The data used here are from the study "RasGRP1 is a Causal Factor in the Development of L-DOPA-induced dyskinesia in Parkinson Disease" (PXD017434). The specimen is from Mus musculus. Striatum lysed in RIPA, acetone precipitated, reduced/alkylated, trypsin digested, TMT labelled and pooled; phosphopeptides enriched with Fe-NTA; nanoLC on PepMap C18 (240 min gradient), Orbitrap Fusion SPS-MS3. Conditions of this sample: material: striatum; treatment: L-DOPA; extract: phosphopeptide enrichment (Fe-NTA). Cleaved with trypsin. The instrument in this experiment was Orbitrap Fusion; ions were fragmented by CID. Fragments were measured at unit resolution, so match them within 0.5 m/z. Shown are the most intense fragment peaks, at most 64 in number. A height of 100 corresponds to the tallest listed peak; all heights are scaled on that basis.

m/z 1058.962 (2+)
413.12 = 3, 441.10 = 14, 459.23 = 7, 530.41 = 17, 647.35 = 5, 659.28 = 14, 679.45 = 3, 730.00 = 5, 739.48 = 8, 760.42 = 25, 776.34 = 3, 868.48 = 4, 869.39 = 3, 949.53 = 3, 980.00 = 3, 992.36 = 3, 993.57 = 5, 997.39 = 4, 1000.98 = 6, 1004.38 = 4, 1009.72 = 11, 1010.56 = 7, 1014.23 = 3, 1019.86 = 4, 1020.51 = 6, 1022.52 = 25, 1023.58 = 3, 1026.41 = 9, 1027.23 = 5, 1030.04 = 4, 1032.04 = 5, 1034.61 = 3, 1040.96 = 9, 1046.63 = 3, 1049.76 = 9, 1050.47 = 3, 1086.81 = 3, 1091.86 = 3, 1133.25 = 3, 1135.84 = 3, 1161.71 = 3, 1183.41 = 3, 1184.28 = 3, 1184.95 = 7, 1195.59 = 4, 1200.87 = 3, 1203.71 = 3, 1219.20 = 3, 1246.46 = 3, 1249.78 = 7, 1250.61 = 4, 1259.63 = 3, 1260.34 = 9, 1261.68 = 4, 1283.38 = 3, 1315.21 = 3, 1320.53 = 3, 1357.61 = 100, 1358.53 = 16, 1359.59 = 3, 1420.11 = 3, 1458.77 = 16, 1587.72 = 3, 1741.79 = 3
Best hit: (ac)-AESEAETPGT(ph)PGEFESK(tmt) 0.99
Modified residues: acetylation on the N-terminus, phosphorylation on T10 and a TMT 6/10/11-plex tag on K17
Elemental formula: C84[13C]4H135N19[15N]O38P
Monoisotopic mass: 2115.9088 Da
Bond coverage: 10 of 16
Organism: Mus musculus
Observed mass: 2115.909 Da
Fragment assignments: b4-H2O (441.10); b4 (459.23); b5 (530.41); b6 (659.28); y10 2+ (679.45); y11 2+ (730.00); y4 (739.48); b7 (760.42); y5 (868.48); y5 13C (869.39); b10-H3PO4 (997.39); y7 (1022.52); y7 13C (1023.58); prec-H2O 2+ (1049.76); y8 (1203.71); y10-H3PO4 (1259.63); y9 (1260.34); y10 (1357.61); y10 13C (1358.53); y11 (1458.77); y12 (1587.72); b16 (1741.79)